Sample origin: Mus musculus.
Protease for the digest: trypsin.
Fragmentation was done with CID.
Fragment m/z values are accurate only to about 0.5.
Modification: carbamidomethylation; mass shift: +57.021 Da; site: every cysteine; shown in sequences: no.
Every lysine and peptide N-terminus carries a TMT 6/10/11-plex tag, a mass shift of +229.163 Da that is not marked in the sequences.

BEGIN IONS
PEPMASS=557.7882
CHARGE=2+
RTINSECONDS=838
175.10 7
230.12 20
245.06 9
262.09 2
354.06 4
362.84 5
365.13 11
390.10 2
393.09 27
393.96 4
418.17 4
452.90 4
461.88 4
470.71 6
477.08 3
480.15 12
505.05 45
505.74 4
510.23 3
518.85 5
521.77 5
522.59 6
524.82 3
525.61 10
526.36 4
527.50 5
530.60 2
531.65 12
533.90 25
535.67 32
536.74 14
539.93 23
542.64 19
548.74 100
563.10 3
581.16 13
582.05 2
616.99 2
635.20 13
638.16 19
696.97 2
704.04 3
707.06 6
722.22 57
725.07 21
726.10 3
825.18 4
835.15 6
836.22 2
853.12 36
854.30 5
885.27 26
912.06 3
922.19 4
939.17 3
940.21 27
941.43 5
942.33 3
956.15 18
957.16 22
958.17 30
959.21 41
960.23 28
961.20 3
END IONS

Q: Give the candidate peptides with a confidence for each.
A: YSTGSQSR - 99%

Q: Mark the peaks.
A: 175.10: y1+; 230.12: y4-H2O++; 245.06: y2-NH3+; 262.09: y2+; 365.13: a1+; 390.10: y3+; 393.09: b1+; 393.96: b1+ iso1; 477.08: y4+; 480.15: b2+; 548.74: prec-H2O++; 563.10: b3-H2O+; 581.16: b3+; 582.05: b3+ iso1; 635.20: y6+; 638.16: b4+; 722.22: y7+; 940.21: b7+

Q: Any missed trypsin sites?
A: The peptide contains none.